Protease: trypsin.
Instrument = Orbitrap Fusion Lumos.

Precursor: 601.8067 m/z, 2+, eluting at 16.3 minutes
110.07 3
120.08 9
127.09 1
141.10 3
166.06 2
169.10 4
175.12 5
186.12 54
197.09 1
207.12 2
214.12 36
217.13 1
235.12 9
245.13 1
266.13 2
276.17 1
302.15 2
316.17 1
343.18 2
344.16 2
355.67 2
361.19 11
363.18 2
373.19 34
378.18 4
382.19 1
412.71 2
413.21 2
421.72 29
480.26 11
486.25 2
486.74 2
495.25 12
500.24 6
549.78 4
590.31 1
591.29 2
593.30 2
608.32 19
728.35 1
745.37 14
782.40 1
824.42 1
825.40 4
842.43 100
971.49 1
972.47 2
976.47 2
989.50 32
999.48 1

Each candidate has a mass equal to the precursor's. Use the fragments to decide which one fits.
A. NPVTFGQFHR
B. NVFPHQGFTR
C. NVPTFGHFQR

B
b and y ions with a match: 1 for A, 12 for B and 4 for C.

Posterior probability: 99%
Fragment matches: y(1)+ (175.12) | y(2)+ (276.17) | y(4)+ (480.26) | y(5)+ (608.32) | y(6)+ (745.37) | y(6)++ (373.19) | y(7)+ (842.43) | y(7)++ (421.72) | y(8)+ (989.50) | y(8)++ (495.25) | b(2)+ (214.12) | b(3)+ (361.19) | y(5)-H2O+ (590.31) | y(5)-NH3+ (591.29) | y(6)-NH3+ (728.35) | y(7)-H2O+ (824.42) | y(7)-NH3+ (825.40) | y(7)-H2O++ (412.71) | y(7)-NH3++ (413.21) | y(8)-H2O+ (971.49) | y(8)-NH3+ (972.47) | y(8)-H2O++ (486.25) | y(8)-NH3++ (486.74) | b(2)-NH3+ (197.09) | b(3)-H2O+ (343.18) | b(3)-NH3+ (344.16) | a(2)+ (186.12) | p-NH3++ (593.30) | int. PH-CO (207.12) | int. FP-CO (217.13) | int. PH (235.12) | int. FP (245.13) | int. HQ (266.13) | int. PHQ (363.18) | int. FPH (382.19) | imm. H (110.07) | imm. F (120.08)